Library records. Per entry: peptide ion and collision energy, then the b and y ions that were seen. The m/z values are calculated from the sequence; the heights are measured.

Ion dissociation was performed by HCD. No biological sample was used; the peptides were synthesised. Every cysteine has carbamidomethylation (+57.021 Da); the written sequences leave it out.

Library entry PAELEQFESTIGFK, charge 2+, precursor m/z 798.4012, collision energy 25
147.113[13%] <y1>
169.097[52%] <b2>
294.181[11%] <y2>
298.140[90%] <b3>
351.203[47%] <y3>
411.224[57%] <b4>
464.287[14%] <y4>
540.266[50%] <b5>
565.334[10%] <y5>
652.366[30%] <y6>
668.325[29%] <b6>
714.356[11%] <y12^2>
749.875[2%] <y13^2>
781.409[46%] <y7>
815.393[16%] <b7>
928.477[81%] <y8>
944.436[17%] <b8>
1031.468[3%] <b9>
1056.536[81%] <y9>
1132.516[5%] <b10>
1185.579[100%] <y10>
1245.600[7%] <b11>
1298.663[57%] <y11>
1302.621[6%] <b12>
1427.705[47%] <y12>
1498.742[20%] <y13>

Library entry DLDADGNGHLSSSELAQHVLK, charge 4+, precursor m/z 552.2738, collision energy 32
147.113[81%] <y1>
229.118[97%] <b2>
260.197[35%] <y2>
344.145[31%] <b3>
348.214[18%] <y6^2>
359.265[16%] <y3>
404.756[24%] <y7^2>
496.324[27%] <y4>
512.793[11%] <y9^2>
556.309[12%] <y10^2>
559.629[25%] <y16^3>
597.971[39%] <y17^3>
599.825[12%] <y11^2>
621.650[30%] <y18^3>
624.383[32%] <y5>
656.367[15%] <y12^2>
659.992[53%] <y19^3>
695.420[100%] <y6>
724.896[15%] <y13^2>
753.407[21%] <y14^2>
808.504[43%] <y7>
810.429[16%] <y15^2>
838.939[46%] <y16^2>
896.453[64%] <y17^2>
937.547[8%] <y8>
989.485[7%] <y19^2>
1198.643[16%] <y11>
1311.727[7%] <y12>

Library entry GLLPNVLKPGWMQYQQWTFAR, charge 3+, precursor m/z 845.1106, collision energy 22
171.113[16%] <b2>
284.197[22%] <b3>
393.224[8%] <y3>
494.272[10%] <y4>
594.361[18%] <b6>
679.819[6%] <y10^2>
680.352[11%] <y5>
707.445[6%] <b7>
717.900[5%] <b13^2>
799.432[6%] <b14^2>
808.410[14%] <y6>
849.896[16%] <y13^2>
913.943[13%] <y14^2>
936.469[7%] <y7>
970.485[22%] <y15^2>
1020.020[9%] <y16^2>
1020.530[10%] <b17^2>
1099.532[6%] <y8>
1125.568[100%] <y18^2>
1227.591[7%] <y9>

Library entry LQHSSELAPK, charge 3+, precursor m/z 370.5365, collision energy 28
147.113[19%] <y1>
214.647[5%] <y4^2>
244.166[100%] <y2>
277.140[5%] <b5^2>
315.203[33%] <y3>
341.661[5%] <b6^2>
379.209[9%] <b3>
428.287[18%] <y4>
434.730[12%] <y8^2>
466.241[4%] <b4>
498.759[7%] <y9^2>
553.273[4%] <b5>
557.329[7%] <y5>
644.361[6%] <y6>
682.315[21%] <b6>
731.393[15%] <y7>
795.400[7%] <b7>
866.437[3%] <b8>

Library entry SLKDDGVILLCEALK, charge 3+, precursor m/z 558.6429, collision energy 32
147.113[26%] <y1>
201.123[29%] <b2>
260.197[16%] <y2>
331.234[10%] <y3>
367.199[12%] <y6^2>
616.294[20%] <b6>
620.307[73%] <y5>
715.362[66%] <b7>
733.391[100%] <y6>
828.446[41%] <b8>
846.475[73%] <y7>
959.559[12%] <y8>

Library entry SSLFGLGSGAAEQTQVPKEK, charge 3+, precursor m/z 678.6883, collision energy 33
147.113[7%] <y1>
175.071[9%] <b2>
276.155[10%] <y2>
288.155[12%] <b3>
404.250[4%] <y3>
415.243[1%] <y7^2>
492.245[2%] <b5>
501.303[100%] <y4>
579.312[2%] <y10^2>
600.372[13%] <y5>
614.830[2%] <y11^2>
686.857[9%] <y13^2>
715.368[21%] <y14^2>
728.430[6%] <y6>
771.910[8%] <y15^2>
800.420[24%] <y16^2>
829.478[18%] <y7>
873.955[14%] <y17^2>
877.441[2%] <b10>
957.536[9%] <y8>
1086.579[18%] <y9>
1157.616[16%] <y10>
1228.653[2%] <y11>
1285.675[7%] <y12>
1429.728[4%] <y14>

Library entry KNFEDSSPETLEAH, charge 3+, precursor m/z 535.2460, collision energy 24
156.077[7%] <y1>
235.124[1%] <y4^2>
243.145[1%] <b2>
285.648[3%] <y5^2>
317.645[1%] <b5^2>
356.156[6%] <y3>
361.161[1%] <b6^2>
398.695[100%] <y7^2>
404.677[1%] <b7^2>
442.211[5%] <y8^2>
453.204[1%] <b8^2>
469.241[8%] <y4>
485.727[1%] <y9^2>
517.725[1%] <b9^2>
519.256[3%] <b4>
568.249[2%] <b10^2>
570.288[23%] <y5>
634.283[6%] <b5>
699.331[9%] <y6>
721.315[10%] <b6>
796.384[23%] <y7>
808.347[36%] <b7>
883.416[1%] <y8>
1034.443[2%] <b9>
1135.490[1%] <b10>

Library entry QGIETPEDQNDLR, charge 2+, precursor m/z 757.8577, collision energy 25
175.119[3%] <y1>
186.087[7%] <b2>
288.203[13%] <y2>
299.171[21%] <b3>
403.230[2%] <y3>
428.214[10%] <b4>
493.731[17%] <y8^2>
517.273[3%] <y4>
529.262[11%] <b5>
544.254[11%] <y9^2>
608.776[1%] <y10^2>
626.314[1%] <b6>
645.331[7%] <y5>
665.318[2%] <y11^2>
693.828[1%] <y12^2>
755.357[1%] <b7>
760.358[6%] <y6>
870.384[1%] <b8>
889.401[4%] <y7>
986.454[100%] <y8>
998.443[1%] <b9>
1087.501[25%] <y9>
1112.485[1%] <b10>
1216.544[23%] <y10>
1227.512[2%] <b11>
1329.628[3%] <y11>
1340.596[1%] <b12>
1386.650[2%] <y12>

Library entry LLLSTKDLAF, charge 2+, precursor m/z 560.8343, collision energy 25
166.086[51%] <y1>
227.175[100%] <b2>
237.123[14%] <y2>
340.259[14%] <b3>
350.207[1%] <y3>
386.234[1%] <b7^2>
427.292[3%] <b4>
442.776[2%] <b8^2>
447.750[9%] <y8^2>
465.234[1%] <y4>
478.295[3%] <b9^2>
504.292[2%] <y9^2>
528.339[1%] <b5>
593.329[5%] <y5>
656.434[1%] <b6>
694.377[13%] <y6>
771.461[5%] <b7>
781.409[49%] <y7>
884.545[14%] <b8>
894.493[94%] <y8>
955.582[27%] <b9>
1007.577[7%] <y9>

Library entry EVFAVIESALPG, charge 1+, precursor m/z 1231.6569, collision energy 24
173.092[1%] <y2>
229.118[1%] <b2>
286.176[1%] <y3>
376.187[1%] <b3>
447.224[13%] <b4>
546.292[37%] <b5>
573.288[1%] <y6>
659.376[37%] <b6>
788.419[46%] <b7>
856.477[1%] <y9>
875.451[29%] <b8>
946.488[100%] <b9>
1059.572[85%] <b10>
1156.625[1%] <b11>

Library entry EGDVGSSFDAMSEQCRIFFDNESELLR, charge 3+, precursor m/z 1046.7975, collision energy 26
175.119[5%] <y1>
187.071[2%] <b2>
288.203[1%] <y2>
302.098[54%] <b3>
401.167[10%] <b4>
401.287[4%] <y3>
458.188[8%] <b5>
530.330[1%] <y4>
545.220[7%] <b6>
617.362[6%] <y5>
632.252[4%] <b7>
746.404[1%] <y6>
769.902[4%] <y12^2>
779.321[2%] <b8>
849.917[7%] <y13^2>
860.447[17%] <y7>
878.849[1%] <b16^2>
894.348[3%] <b9>
913.946[10%] <y14^2>
935.391[2%] <b17^2>
965.385[2%] <b10>
975.474[6%] <y8>
978.468[9%] <y15^2>
1008.925[1%] <b18^2>
1021.984[38%] <y16^2>
1087.504[26%] <y17^2>
1096.425[1%] <b11>
1123.022[37%] <y18^2>
1180.536[44%] <y19^2>
1254.070[36%] <y20^2>
1269.611[8%] <y10>
1297.586[43%] <y21^2>
1341.102[36%] <y22^2>
1369.613[100%] <y23^2>
1382.695[1%] <y11>
1419.147[7%] <y24^2>